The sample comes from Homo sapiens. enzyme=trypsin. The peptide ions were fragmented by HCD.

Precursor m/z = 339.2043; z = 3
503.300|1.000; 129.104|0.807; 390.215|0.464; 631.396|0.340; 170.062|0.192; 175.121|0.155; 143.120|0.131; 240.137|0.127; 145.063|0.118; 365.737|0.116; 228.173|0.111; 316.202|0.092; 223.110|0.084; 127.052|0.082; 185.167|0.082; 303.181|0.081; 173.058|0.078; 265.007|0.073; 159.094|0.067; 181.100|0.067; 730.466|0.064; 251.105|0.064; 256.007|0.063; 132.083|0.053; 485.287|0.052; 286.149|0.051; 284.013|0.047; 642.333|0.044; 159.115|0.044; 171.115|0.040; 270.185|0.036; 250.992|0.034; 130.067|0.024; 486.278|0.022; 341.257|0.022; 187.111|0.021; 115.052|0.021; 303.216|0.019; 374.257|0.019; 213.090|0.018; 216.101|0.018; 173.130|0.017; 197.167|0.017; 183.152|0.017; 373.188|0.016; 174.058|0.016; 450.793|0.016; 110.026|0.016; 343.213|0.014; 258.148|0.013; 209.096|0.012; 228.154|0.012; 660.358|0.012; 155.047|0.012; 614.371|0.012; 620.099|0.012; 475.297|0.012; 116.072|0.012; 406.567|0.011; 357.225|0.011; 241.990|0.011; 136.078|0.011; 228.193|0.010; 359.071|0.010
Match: DGLVKLSQR (confident)
Modified residues: none
Calculated mass: 1014.5822 Da
Share of listed intensity explained: 57%
Source protein: Tyrosine aminotransferase (TAT, P17735)
Location: 307-315
Stretches of unproven order: none
Explained peaks:
GL-28 internal: 143.12
a2: 145.06
b2-18: 155.05
GL internal: 171.12
b2: 173.06
y1: 175.12
SQ internal: 216.10
VK internal: 228.17
a3: 258.15
GLV internal: 270.19
y2: 303.18
y5^2+: 316.20
LVK internal: 341.26
y6-17^2+: 357.23
y6^2+: 365.74
y3-17: 373.19
y3: 390.22
y8^2+: 450.79
y4-18: 485.29
y4-17: 486.28
y4: 503.30
y5-17: 614.37
y5: 631.40
y6: 730.47